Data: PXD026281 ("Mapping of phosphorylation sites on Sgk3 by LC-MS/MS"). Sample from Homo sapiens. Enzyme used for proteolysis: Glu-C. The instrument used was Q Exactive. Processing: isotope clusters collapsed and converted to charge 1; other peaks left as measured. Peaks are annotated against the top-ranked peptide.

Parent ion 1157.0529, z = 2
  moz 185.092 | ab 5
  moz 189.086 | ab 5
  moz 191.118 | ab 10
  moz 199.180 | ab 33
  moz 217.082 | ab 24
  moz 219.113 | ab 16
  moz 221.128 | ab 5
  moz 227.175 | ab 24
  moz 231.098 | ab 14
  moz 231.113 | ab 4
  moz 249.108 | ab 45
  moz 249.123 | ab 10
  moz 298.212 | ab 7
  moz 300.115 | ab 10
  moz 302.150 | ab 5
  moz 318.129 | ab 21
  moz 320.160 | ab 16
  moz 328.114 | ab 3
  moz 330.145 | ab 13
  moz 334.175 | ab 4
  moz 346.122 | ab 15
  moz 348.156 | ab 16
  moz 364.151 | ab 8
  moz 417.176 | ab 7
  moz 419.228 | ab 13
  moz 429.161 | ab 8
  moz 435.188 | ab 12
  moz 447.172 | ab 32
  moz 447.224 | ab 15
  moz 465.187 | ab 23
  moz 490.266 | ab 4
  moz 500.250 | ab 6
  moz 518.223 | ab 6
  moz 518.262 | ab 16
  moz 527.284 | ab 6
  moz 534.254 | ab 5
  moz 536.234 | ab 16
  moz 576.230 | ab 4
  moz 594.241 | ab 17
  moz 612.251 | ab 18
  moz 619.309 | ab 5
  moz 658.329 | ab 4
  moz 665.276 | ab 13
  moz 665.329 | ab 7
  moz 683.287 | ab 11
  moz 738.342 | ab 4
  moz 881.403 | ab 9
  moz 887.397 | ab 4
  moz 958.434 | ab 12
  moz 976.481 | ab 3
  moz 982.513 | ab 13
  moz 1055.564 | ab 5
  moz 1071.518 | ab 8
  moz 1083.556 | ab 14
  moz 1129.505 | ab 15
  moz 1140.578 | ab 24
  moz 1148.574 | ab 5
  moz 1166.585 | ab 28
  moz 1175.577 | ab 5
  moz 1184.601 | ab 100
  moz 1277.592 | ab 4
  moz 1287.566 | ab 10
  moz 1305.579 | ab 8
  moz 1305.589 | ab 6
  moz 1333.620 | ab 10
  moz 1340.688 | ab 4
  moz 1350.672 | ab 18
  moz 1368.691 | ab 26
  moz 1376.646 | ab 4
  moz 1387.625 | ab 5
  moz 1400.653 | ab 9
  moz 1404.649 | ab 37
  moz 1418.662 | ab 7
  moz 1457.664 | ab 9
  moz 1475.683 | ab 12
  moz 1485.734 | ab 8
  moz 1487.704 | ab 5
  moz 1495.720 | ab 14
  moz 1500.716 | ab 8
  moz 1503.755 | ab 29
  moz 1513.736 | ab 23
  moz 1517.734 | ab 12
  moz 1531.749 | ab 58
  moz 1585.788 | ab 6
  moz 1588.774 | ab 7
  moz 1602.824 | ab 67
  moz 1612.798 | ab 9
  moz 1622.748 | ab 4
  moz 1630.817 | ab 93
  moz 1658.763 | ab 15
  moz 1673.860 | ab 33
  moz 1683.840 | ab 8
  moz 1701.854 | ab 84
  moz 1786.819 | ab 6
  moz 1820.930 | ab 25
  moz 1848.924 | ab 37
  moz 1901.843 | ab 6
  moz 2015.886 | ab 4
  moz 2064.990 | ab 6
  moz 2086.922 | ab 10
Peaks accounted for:
249.108: y2 +TE
465.187: y4 +TD
612.251: y5 +F
683.287: y6 +A
1129.505: y10
1487.704: y13 +RTT
1658.763: y15 +GN
1786.819: y16 +Q
1901.843: y17 +D
2015.886: y18 +N
2086.922: y19 +A
227.175: b2 +II
298.212: b3 +A
527.284: b5 +ND
982.513: b9
1083.556: b10 +T
1184.601: b11 +T
1368.691: b13 +PS
1531.749: b14 +Y
1630.817: b15 +V
1701.854: b16 +A
1848.924: b17 +F
2064.990: b19 +TD
231.098: y2-H2O
346.122: y3-H2O
447.172: y4-H2O
594.241: y5-H2O
665.276: y6-H2O
1166.585: b11-H2O
1350.672: b13-H2O
1513.736: b14-H2O
1612.798: b15-H2O
1683.840: b16-H2O
199.180: a2
1055.564: a10
1340.688: a13
1503.755: a14
1602.824: a15
1673.860: a16
1820.930: a17
185.092: internal-PS
189.086: internal-TD-CO
191.118: internal-AF-CO
217.082: internal-TD
219.113: internal-AF
221.128: internal-FT-CO
231.113: internal-FT-H2O
249.123: internal-FT
302.150: internal-AFT-H2O
318.129: internal-TDT
320.160: internal-AFT
330.145: internal-PSY-H2O
334.175: internal-YVA
348.156: internal-PSY
364.151: internal-FTD
419.228: internal-VAFT
435.188: internal-AFTD
447.224: internal-PSYV
518.262: internal-PSYVA
665.329: internal-PSYVAF
First choice: IIANDQGNRTTPSYVAFTDTE [tentative]; alternatively ILANDQGNRTTPSYVAFTDTE [tentative]